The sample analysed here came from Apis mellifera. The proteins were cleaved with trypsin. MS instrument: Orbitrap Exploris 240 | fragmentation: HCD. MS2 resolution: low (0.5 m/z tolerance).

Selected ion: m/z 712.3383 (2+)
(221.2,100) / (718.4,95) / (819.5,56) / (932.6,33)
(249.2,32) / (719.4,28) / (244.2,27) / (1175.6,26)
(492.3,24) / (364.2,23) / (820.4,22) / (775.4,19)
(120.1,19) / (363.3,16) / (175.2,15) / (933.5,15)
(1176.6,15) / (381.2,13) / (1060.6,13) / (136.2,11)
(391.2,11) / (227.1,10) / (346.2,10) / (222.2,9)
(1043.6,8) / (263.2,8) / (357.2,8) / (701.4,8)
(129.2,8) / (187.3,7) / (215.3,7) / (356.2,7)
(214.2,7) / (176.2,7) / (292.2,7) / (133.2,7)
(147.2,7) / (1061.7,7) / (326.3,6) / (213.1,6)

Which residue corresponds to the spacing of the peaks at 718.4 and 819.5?
The gap comes to 101.1. The residue that fits is threonine (T), residue mass 101.0.

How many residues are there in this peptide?
Peptide length = 12 residues.

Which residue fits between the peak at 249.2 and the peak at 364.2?
The spacing comes out at 115.0. That corresponds to aspartate (D), residue mass 115.0.

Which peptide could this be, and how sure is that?
TFDQLTPEESTR, probability 99%

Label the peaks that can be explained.
120.1: imm(F) | 175.2: y1 | 221.2: a2 | 249.2: b2 | 346.2: b3-18 or y3-17 | 363.3: y3 | 364.2: b3 | 492.3: y4 or b4 | 701.4: y6-17 | 718.4: y6 | 719.4: y6 iso1 | 775.4: a7 | 819.5: y7 | 820.4: y7 iso1 | 932.6: y8 | 933.5: y8 iso1 | 1043.6: b9-18 or y9-17 | 1060.6: y9 | 1061.7: y9 iso1 | 1175.6: y10 | 1176.6: y10 iso1

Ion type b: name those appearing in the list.
b2 and b3.